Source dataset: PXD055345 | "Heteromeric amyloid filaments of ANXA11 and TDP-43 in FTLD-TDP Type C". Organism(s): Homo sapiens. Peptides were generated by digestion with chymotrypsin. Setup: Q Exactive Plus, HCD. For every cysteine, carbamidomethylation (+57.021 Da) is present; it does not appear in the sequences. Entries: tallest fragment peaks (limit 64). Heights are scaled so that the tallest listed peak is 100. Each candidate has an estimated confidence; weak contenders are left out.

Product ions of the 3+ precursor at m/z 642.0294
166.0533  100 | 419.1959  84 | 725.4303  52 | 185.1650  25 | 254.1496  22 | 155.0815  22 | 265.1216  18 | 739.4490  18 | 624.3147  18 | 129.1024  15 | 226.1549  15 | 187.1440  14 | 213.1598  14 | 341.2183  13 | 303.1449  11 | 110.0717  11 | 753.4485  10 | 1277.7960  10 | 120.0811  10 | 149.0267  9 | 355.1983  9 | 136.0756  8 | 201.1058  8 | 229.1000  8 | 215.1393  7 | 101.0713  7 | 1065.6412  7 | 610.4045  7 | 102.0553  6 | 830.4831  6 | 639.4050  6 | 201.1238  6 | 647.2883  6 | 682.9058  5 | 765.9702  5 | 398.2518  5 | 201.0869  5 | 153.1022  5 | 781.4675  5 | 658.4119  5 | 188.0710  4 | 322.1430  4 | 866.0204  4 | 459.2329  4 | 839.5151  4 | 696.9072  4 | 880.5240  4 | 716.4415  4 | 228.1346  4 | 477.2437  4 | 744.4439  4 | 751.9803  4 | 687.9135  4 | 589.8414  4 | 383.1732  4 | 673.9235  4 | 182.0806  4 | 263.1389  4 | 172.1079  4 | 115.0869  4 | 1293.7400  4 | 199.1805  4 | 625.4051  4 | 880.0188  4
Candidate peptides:
#1 IVQIRDPKTLLPMPGVM[Oxidation]: confident
Modified residues: oxidation on M17 | Precursor mass error: -1.1 ppm | Bond coverage: 9 of 16 | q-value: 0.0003 | Source protein: Peroxisomal acyl-coenzyme A oxidase 3 (ACOX3, O15254) | Location: 227-243 | Observed mass: 1923.066 Da
Fragment matches: {"166.0533": "y1", "419.1959": "y4", "725.4303": "b6", "185.1650": "a2", "254.1496": "int(PGV)", "155.0815": "int(PG)", "265.1216": "y2", "226.1549": "int(PK)", "187.1440": "int(TL-CO)", "213.1598": "b2", "341.2183": "b3", "753.4485": "b13++", "1277.7960": "b11", "355.1983": "y4-CH4SO", "201.1058": "int(PM-CO)", "229.1000": "int(PM)", "215.1393": "int(TL)", "101.0713": "Q immonium", "610.4045": "b5", "102.0553": "y1-CH4SO", "830.4831": "b15++", "639.4050": "b11++", "201.1238": "y2-CH4SO", "647.2883": "y6", "398.2518": "int(QIR)", "322.1430": "y3", "880.5240": "b16++ isotope", "228.1346": "int(VQ)", "744.4439": "b13-H2O++", "383.1732": "int(PMPG)", "880.0188": "b16++"}